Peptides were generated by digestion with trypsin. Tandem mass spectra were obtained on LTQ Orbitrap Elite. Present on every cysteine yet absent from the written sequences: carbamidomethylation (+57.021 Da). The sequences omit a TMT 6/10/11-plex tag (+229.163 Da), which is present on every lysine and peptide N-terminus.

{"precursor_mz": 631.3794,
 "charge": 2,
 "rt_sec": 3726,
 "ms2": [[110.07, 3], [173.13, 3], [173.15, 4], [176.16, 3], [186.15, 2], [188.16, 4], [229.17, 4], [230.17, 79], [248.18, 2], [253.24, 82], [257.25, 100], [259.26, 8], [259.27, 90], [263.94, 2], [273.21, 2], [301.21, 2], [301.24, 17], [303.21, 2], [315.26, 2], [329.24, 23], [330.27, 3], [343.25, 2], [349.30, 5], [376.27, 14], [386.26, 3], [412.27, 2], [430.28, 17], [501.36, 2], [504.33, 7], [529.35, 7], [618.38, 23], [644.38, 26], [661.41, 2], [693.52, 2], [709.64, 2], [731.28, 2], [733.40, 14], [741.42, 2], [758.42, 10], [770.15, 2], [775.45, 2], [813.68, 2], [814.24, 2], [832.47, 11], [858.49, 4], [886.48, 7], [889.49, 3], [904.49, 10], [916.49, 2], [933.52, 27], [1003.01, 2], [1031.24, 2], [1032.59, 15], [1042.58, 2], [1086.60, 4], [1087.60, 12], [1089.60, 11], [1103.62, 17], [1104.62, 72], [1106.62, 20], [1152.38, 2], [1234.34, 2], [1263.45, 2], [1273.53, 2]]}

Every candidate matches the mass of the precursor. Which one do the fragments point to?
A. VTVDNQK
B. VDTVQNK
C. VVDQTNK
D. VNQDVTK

(A)

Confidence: firm, 99%
Identified fragments: 230.17 (cleaved tag) | 933.52 (y6) | 644.38 (b4) | 329.24 (b1) | 618.38 (y3) | 430.28 (b2) | 301.24 (a1) | 733.40 (y4) | 376.27 (y1) | 832.47 (y5) | 758.42 (b5) | 529.35 (b3) | 886.48 (b6) | 504.33 (y2) | 858.49 (a6) | 412.27 (b2-H2O) | 501.36 (a3) | 916.49 (y6-NH3)